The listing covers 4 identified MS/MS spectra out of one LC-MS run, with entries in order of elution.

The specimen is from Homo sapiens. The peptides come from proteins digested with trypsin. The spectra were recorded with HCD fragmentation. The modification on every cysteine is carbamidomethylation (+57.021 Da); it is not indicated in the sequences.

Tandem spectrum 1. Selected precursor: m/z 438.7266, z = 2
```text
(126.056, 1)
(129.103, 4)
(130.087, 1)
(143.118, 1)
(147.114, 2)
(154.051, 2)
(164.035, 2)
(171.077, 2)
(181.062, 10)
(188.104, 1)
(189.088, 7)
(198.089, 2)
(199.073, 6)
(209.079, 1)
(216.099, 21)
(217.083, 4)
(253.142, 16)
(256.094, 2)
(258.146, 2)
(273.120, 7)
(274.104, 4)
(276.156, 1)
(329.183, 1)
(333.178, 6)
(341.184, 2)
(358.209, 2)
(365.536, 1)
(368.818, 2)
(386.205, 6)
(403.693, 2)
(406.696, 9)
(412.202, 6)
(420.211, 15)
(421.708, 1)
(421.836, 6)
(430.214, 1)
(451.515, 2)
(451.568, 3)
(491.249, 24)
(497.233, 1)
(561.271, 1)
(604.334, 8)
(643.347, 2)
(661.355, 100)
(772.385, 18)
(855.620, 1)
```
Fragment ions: 129.103 y1-H2O; 130.087 y1-NH3; 147.114 y1; 188.104 a2; 198.089 b2-H2O; 199.073 b2-NH3; 216.099 b2; 256.094 b3-NH3; 258.146 y2-H2O; 273.120 b3; 274.104 int(SGE); 276.156 y2; 329.183 int(GLAS); 333.178 y3; 358.209 a4; 386.205 b4; 420.211 y4; 430.214 p-NH3++; 491.249 y5; 604.334 y6; 643.347 y7-H2O; 661.355 y7; 772.385 y8-NH3
ID: SQGLASGEK
Estimated probability: 99%

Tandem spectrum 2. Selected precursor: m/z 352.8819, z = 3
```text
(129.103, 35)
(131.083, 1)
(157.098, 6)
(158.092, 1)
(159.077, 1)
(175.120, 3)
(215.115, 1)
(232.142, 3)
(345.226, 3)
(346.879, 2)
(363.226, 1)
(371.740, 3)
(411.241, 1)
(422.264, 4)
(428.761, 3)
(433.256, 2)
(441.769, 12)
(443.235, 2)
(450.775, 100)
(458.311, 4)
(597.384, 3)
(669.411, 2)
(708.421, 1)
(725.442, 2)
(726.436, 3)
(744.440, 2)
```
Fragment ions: 129.103 a2; 131.083 int(GT-CO); 157.098 b2; 158.092 y1-NH3; 159.077 int(GT); 175.120 y1; 215.115 y2-NH3; 232.142 y2; 345.226 y3; 346.879 p-H2O+++; 363.226 y6-NH3++; 371.740 y6++; 422.264 y7++; 443.235 int(GTQR); 450.775 y8++; 458.311 y4; 597.384 y5-NH3; 725.442 y6-NH3
ID: GVGTQRIIGR
Estimated probability: 99%

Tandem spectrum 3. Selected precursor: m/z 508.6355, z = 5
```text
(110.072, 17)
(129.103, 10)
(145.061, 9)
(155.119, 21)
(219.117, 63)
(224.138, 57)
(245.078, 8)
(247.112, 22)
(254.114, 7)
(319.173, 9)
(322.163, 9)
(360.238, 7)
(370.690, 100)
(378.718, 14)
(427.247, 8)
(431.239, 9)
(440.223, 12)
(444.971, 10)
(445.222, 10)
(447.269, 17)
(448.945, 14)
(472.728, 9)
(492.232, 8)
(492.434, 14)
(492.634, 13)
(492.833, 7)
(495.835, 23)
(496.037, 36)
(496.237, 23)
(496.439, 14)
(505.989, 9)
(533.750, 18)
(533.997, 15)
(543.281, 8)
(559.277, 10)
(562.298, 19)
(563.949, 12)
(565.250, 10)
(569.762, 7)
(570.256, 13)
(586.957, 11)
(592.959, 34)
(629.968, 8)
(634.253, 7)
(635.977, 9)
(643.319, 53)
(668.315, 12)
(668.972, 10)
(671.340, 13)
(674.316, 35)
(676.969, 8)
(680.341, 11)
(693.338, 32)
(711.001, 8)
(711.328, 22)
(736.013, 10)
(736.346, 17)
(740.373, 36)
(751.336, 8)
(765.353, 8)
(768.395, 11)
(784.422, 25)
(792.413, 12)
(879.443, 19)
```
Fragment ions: 110.072 imm(H); 129.103 y1-H2O; 219.117 a2; 224.138 y4++; 247.112 b2; 360.238 y3; 440.223 y8++; 447.269 y4; 495.835 p-CH4SO^5; 496.037 p-CH4SO^5 iso1; 496.237 p-CH4SO^5 iso2; 496.439 p-CH4SO^5 iso3; 559.277 y10++; 562.298 y5; 563.949 y15+++; 570.256 b6-CH4SO; 592.959 y16+++; 634.253 b6; 635.977 y17+++; 671.340 y12-H2O++; 674.316 y18+++; 680.341 y12++; 693.338 y6; 736.013 y20+++; 736.346 y20+++ iso1; 792.413 y7; 879.443 y8
ID: M(+15.99)VSGQDESSDKEITHSVMDSGRK
Estimated probability: 99%

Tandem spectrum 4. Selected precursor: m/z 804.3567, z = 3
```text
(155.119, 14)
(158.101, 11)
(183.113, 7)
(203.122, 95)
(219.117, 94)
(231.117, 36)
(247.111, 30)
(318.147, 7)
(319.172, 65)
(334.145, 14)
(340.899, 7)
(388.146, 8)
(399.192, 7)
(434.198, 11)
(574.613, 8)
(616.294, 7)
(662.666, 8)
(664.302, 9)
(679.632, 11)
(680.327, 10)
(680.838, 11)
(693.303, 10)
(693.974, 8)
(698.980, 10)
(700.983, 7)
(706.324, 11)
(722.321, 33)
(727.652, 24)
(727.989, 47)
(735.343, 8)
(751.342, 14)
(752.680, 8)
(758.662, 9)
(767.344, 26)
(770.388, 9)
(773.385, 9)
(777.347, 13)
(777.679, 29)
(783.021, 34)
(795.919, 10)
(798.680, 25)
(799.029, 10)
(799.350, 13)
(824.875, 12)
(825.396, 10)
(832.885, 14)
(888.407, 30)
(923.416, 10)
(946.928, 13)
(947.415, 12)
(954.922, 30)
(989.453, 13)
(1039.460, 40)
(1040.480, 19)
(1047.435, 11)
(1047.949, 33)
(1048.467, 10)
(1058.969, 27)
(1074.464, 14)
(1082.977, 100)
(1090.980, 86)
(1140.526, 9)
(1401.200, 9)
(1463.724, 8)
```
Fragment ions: 183.113 b2-CH4SO; 219.117 a2; 247.111 b2; 318.147 int(SVM); 319.172 y3; 334.145 b3; 388.146 int(SGQD); 434.198 y4; 616.294 y11++; 664.302 y6; 680.327 y12++; 722.321 y20+++; 751.342 y7; 783.021 p-CH4SO+++; 798.680 p-NH3+++; 824.875 y15++; 888.407 y8; 946.928 y17++; 989.453 y9; 1039.460 y19++; 1074.464 y20-NH3++; 1082.977 y20++
ID: M(+15.99)VSGQDESSDKEITHSVMDSGR
Estimated probability: 99%